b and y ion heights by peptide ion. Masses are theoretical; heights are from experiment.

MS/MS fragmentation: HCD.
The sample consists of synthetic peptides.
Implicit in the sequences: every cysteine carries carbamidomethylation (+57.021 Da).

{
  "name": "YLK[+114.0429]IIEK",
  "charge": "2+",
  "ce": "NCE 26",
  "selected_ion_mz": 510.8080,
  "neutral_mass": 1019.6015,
  "peakList": {"147.113": [37, "y1"], "276.155": [15, "y2"], "277.155": [17, "b2"], "372.734": [5, "y5++"], "389.239": [16, "y3"], "429.276": [13, "y6++"], "502.324": [18, "y4"], "519.293": [13, "b3"], "632.377": [12, "b4"], "744.461": [100, "y5"], "745.461": [36, "b5"], "857.545": [23, "y6"], "874.503": [17, "b6"]}
}

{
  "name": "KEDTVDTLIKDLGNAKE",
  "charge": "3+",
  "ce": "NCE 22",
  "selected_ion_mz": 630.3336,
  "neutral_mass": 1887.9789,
  "peakList": {"148.060": [25, "y1"], "258.145": [6, "b2"], "276.155": [18, "y2"], "347.193": [4, "y3"], "373.172": [8, "b3"], "437.735": [17, "y8++"], "451.727": [4, "b8++"], "461.235": [21, "y4"], "494.277": [7, "y9++"], "508.269": [4, "b9++"], "518.257": [13, "y5"], "572.316": [6, "b10++"], "573.288": [7, "b5"], "601.343": [83, "y11++"], "658.856": [4, "y12++"], "686.372": [15, "b12++"], "688.315": [42, "b6"], "708.391": [6, "y13++"], "714.883": [6, "b13++"], "746.368": [27, "y7"], "758.914": [17, "y14++"], "771.904": [11, "b14++"], "789.362": [10, "b7"], "807.423": [63, "b15++"], "816.428": [49, "y15++"], "871.470": [20, "b16++"], "874.463": [18, "y8"], "880.949": [100, "y16++"], "902.447": [18, "b8"], "987.547": [6, "y9"], "1015.531": [28, "b9"]}
}

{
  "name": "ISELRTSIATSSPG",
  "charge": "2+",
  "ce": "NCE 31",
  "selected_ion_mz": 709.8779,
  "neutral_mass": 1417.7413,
  "peakList": {"173.092": [100, "y2"], "201.123": [2, "b2"], "260.124": [12, "y3"], "347.156": [2, "y4"], "450.761": [1, "b8++"], "486.280": [3, "b9++"], "536.803": [1, "b10++"], "599.351": [2, "b5"], "787.431": [5, "b7"], "900.515": [8, "b8"], "971.552": [12, "b9"], "1072.600": [7, "b10"], "1159.632": [8, "b11"], "1246.664": [33, "b12"]}
}

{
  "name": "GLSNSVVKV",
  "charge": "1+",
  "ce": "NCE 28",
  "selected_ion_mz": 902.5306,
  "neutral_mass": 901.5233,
  "peakList": {"171.113": [8, "b2"], "246.181": [53, "y2"], "258.145": [10, "b3"], "345.250": [67, "y3"], "372.188": [18, "b4"], "444.318": [28, "y4"], "459.220": [39, "b5"], "531.350": [24, "y5"], "558.288": [100, "b6"], "645.393": [20, "y6"], "657.357": [75, "b7"], "732.425": [33, "y7"], "785.452": [22, "b8"]}
}

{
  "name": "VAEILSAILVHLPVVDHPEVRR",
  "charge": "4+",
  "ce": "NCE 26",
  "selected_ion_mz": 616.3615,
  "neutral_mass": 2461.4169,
  "peakList": {"171.113": [33, "b2"], "175.119": [4, "y1"], "300.155": [25, "b3"], "397.225": [30, "y6++"], "413.239": [10, "b4"], "526.324": [4, "b5"], "555.990": [4, "y14+++"], "593.684": [10, "y15+++"], "602.333": [13, "y10++"], "617.363": [13, "y16+++"], "646.374": [79, "y17+++"], "658.875": [9, "y11++"], "684.069": [100, "y18+++"], "684.393": [66, "b7"], "721.764": [43, "y19+++"], "727.405": [22, "y12++"], "764.778": [70, "y20+++"], "776.939": [11, "y13++"], "788.457": [45, "y21+++"], "833.481": [22, "y14++"], "890.023": [10, "y15++"], "925.542": [3, "y16++"], "969.058": [9, "y17++"], "1025.600": [13, "y18++"], "1144.660": [4, "b21++"]}
}

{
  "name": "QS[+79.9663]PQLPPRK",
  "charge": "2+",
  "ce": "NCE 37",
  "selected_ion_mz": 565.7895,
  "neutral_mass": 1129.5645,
  "peakList": {"147.113": [13, "y1"], "303.214": [4, "y2"], "400.267": [6, "y3"], "418.261": [7, "y7++"], "497.319": [100, "y4"], "610.404": [24, "y5"], "738.462": [10, "y6"], "835.515": [17, "y7"]}
}

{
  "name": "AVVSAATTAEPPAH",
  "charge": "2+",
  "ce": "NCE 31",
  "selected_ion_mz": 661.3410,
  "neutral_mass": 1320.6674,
  "peakList": {"156.077": [4, "y1"], "171.113": [29, "b2"], "270.181": [11, "b3"], "324.167": [6, "y3"], "357.213": [6, "b4"], "421.219": [100, "y4"], "428.250": [7, "b5"], "499.287": [6, "b6"], "550.262": [7, "y5"], "600.335": [2, "b7"], "621.299": [12, "y6"], "722.347": [17, "y7"], "823.394": [25, "y8"], "894.432": [22, "y9"], "965.469": [9, "y10"], "1052.501": [20, "y11"], "1151.569": [4, "y12"]}
}

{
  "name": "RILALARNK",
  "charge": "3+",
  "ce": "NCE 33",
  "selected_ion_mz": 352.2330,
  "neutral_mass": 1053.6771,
  "peakList": {"147.113": [5, "y1"], "244.651": [3, "y4++"], "261.156": [7, "y2"], "270.192": [66, "b2"], "301.193": [7, "y5++"], "336.711": [2, "y6++"], "383.277": [84, "b3"], "397.772": [11, "b7++"], "417.257": [13, "y3"], "454.314": [100, "b4"], "454.793": [9, "b8++"], "488.294": [90, "y4"], "567.398": [9, "b5"], "601.378": [36, "y5"], "638.435": [3, "b6"], "672.415": [17, "y6"], "785.499": [2, "y7"]}
}

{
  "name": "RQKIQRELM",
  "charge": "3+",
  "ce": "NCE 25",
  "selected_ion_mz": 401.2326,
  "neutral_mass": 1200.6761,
  "peakList": {"150.058": [57, "y1"], "263.677": [29, "b4++"], "413.262": [57, "b3"], "470.278": [71, "b7++"], "526.820": [100, "b8++"], "548.286": [14, "y4"], "676.345": [71, "y5"]}
}